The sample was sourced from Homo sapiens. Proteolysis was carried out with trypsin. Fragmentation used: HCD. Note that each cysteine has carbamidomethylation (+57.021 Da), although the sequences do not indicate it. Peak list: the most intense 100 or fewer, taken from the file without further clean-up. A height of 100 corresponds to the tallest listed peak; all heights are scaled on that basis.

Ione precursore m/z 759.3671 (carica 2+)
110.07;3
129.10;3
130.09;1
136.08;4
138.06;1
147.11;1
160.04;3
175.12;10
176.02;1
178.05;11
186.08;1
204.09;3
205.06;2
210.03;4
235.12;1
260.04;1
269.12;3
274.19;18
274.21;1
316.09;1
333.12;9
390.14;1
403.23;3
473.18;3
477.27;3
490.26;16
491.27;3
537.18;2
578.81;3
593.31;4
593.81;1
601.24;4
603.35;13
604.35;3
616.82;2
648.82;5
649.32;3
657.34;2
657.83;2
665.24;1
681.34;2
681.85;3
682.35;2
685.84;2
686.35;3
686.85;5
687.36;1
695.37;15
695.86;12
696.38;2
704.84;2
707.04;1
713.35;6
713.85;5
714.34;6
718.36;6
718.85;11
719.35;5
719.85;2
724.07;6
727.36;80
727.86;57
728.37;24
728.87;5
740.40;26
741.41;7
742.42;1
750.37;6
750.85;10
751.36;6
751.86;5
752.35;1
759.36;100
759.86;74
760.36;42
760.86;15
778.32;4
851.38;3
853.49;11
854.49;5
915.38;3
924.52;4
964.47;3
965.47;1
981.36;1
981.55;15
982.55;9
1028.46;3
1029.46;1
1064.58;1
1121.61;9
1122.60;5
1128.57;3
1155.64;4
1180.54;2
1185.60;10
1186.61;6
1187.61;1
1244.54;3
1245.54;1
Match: M[+15.9949]GQGM[+15.9949]GAIHLSEVR
Confidence: very strong
Modifications: oxidation on M1 and oxidation on M5; Elemental formula: C61H104N20O21S2; Calculated monoisotopic mass: 1516.7126 Da; Error: +4.6 ppm; Intensity explained: 82%; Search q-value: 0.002; From protein: Lysyl oxidase homolog 3 (LOXL3, P58215); Species: Homo sapiens; Precursor neutral mass: 1516.720 Da
Fragment matches: imm(H) 110.07; y1+ 175.12; b2+ 205.06; b3-CH4SO+ 269.12; y2+ 274.19; b3-NH3+ 316.09; b3+ 333.12; b4+ 390.14; y3+ 403.23; b5-CH4SO+ 473.18; y4+ 490.26; y4+ iso1 491.27; b5+ 537.18; y11++ 593.31; y11++ iso1 593.81; b7-CH4SO+ 601.24; y5+ 603.35; y5+ iso1 604.35; y12-NH3++ 648.82; y12-NH3++ iso1 649.32; y12++ 657.34; y12++ iso1 657.83; b7+ 665.24; y13++ 685.84; prec-CH4SO++ 727.36; prec-CH4SO++ iso1 727.86; prec-CH4SO++ iso2 728.37; prec-CH4SO++ iso3 728.87; y6+ 740.40; y6+ iso1 741.41; y6+ iso2 742.42; prec-H2O++ 750.37; prec-NH3++ 750.85; prec-NH3++ iso1 751.36; prec-NH3++ iso2 751.86; prec++ 759.36; prec++ iso1 759.86; prec++ iso2 760.36; prec++ iso3 760.86; b8+ 778.32; b9-CH4SO+ 851.38; y7+ 853.49; y7+ iso1 854.49; b9+ 915.38; y8+ 924.52; b10-CH4SO+ 964.47; b10-CH4SO+ iso1 965.47; y9+ 981.55; y9+ iso1 982.55; b10+ 1028.46; b10+ iso1 1029.46; y10-CH4SO+ 1064.58; y11-CH4SO+ 1121.61; y11-CH4SO+ iso1 1122.60; y10+ 1128.57; b12-CH4SO+ 1180.54; y11+ 1185.60; y11+ iso1 1186.61; y11+ iso2 1187.61; b12+ 1244.54; b12+ iso1 1245.54